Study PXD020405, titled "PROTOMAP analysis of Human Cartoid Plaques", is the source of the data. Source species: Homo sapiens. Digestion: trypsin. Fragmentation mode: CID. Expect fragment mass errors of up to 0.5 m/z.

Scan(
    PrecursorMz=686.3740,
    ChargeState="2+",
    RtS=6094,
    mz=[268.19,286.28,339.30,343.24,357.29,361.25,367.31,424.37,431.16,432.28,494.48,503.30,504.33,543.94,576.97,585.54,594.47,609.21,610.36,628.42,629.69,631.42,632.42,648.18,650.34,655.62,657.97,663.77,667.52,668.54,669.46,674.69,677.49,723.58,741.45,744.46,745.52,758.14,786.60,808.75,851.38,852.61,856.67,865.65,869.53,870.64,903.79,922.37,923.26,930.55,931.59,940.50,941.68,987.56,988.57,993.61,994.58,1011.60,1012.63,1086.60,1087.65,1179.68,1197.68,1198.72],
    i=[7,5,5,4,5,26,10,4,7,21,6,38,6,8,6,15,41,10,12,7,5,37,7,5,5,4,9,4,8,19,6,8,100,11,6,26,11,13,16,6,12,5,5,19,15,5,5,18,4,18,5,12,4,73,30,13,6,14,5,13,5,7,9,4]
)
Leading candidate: LATVGE(cam)LQAAWR
Confidence: 90%
Chemical formula: C61H98N18O18
Theoretical neutral mass: 1370.7306 Da
Precursor mass error: +2.0 ppm
Protein's organism: Homo sapiens
Fragment matches: 268.19 b3-H2O; 286.28 b3; 343.24 y2-H2O; 357.29 a4; 361.25 y2; 367.31 b4-H2O; 424.37 b5-H2O; 432.28 y3; 494.48 y8++; 503.30 y4; 504.33 y4 isotope; 543.94 y9++; 585.54 y10-H2O++; 594.47 y10++; 610.36 b6-H2O; 628.42 b6; 631.42 y5; 632.42 y5 isotope; 677.49 prec-H2O++; 741.45 b7; 744.46 y6; 745.52 y6 isotope; 869.53 b8; 870.64 b8 isotope; 930.55 y7; 931.59 y7 isotope; 940.50 b9; 941.68 b9 isotope; 987.56 y8; 988.57 y8 isotope; 993.61 b10-H2O; 1011.60 b10; 1012.63 b10 isotope; 1086.60 y9; 1087.65 y9 isotope; 1179.68 b11-H2O; 1197.68 b11; 1198.72 b11 isotope